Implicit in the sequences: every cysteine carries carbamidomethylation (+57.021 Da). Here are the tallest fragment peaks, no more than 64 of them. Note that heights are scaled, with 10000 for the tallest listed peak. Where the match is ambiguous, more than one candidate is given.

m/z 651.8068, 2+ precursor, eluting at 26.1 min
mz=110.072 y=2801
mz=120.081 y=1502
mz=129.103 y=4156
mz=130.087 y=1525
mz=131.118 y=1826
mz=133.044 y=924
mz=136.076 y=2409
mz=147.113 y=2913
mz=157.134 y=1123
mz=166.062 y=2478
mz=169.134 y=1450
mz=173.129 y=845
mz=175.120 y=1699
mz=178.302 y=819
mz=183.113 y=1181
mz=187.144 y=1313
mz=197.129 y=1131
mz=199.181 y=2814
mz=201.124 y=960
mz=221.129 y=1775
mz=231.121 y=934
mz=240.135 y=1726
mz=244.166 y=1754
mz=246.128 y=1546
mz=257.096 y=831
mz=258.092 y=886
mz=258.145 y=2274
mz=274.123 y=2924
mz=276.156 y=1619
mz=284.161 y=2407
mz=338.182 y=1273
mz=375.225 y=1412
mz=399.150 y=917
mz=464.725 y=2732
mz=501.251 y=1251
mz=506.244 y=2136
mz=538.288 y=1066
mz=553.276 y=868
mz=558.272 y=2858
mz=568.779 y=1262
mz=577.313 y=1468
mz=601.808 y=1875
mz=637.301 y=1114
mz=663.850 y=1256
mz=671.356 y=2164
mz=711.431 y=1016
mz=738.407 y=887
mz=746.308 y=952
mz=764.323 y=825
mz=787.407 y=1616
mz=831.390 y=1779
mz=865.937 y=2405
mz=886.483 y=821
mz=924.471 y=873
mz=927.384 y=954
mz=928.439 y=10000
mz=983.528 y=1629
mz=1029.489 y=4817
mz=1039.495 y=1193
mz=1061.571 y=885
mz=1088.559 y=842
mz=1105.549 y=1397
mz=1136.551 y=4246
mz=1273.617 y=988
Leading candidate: LCTPCLGPCPK
Probability: 0.99
Calculated monoisotopic mass: 1301.5930 Da
Precursor mass error: +4.6 ppm
Matched intensity: 38%
Bond coverage: 8 of 10
Protein's organism: Homo sapiens
Peptide ends: one end was not made by the enzyme
Order not fixed by the main ion series: L1-C2, P8-C9
Explained peaks: 129.103 -> y1-H2O | 130.087 -> y1-NH3 | 133.044 -> Imm-C(cam) | 147.113 -> y1 | 244.166 -> y2 | 246.128 -> a2 | 274.123 -> b2 | 464.725 -> y8++ | 501.251 -> y4 | 506.244 -> y9-H2O++ | 558.272 -> y5 | 671.356 -> y6 | 831.390 -> y7 | 928.439 -> y8 | 1029.489 -> y9

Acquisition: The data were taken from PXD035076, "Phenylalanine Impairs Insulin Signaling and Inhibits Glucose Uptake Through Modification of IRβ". Taxon: Homo sapiens. The study asks whether phenylalanine impairs insulin signalling by modifying the insulin receptor. FLAG-tagged insulin receptor was expressed in HepG2 cells grown without or with methyl-phenylalanine, immunoprecipitated and analysed by LC-MS/MS to detect phenylalanylation of lysine 1057/1079 of the receptor beta chain. Sample details: strain: HepG2; material: cells; genotype: ectopic expression of FLAG-tagged insulin receptor; extract: anti-FLAG immunoprecipitation of insulin receptor, on-bead trypsin digest. Enzyme used for proteolysis: trypsin. The instrument in this experiment was Orbitrap Fusion Lumos; ions were fragmented by HCD.